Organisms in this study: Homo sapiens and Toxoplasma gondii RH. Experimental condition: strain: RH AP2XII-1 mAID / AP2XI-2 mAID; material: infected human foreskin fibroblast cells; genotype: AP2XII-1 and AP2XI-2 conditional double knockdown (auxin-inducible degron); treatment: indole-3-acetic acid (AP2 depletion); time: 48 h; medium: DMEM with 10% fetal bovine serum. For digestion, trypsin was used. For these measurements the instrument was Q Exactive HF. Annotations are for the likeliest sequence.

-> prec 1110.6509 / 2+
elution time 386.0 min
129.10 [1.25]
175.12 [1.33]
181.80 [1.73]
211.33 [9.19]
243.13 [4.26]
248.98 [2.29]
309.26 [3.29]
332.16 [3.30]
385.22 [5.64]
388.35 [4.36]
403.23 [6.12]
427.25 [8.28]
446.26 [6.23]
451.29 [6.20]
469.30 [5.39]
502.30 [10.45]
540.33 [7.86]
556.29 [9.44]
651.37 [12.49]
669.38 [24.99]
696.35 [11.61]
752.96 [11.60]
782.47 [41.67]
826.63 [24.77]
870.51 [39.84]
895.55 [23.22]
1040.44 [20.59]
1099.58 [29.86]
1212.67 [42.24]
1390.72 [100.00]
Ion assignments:
y(3) +QQK 403.23
y(4) +V 502.30
y(8) 870.51
y(10) +DN 1099.58
y(11) +L 1212.67
b(5) 556.29
b(6) +L 669.38
b(7) +L 782.47
b(8) +L 895.55
y(1)-H2O 129.10
y(3)-H2O 385.22
b(6)-H2O 651.37
internal LE 243.13
internal ALEL 427.25
internal LELL 469.30
Proposed peptide: EALELLLLLLDNPSALVQQK - fairly confident, 90%
Mods: none
Monoisotopic mass: 2219.2777 Da
Precursor error: +4.3 ppm
Bond coverage: 9 of 19
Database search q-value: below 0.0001
Protein match: HEAT repeat-containing protein (BN1205_024070, B9PGR6)
Precursor neutral mass: 2219.287 Da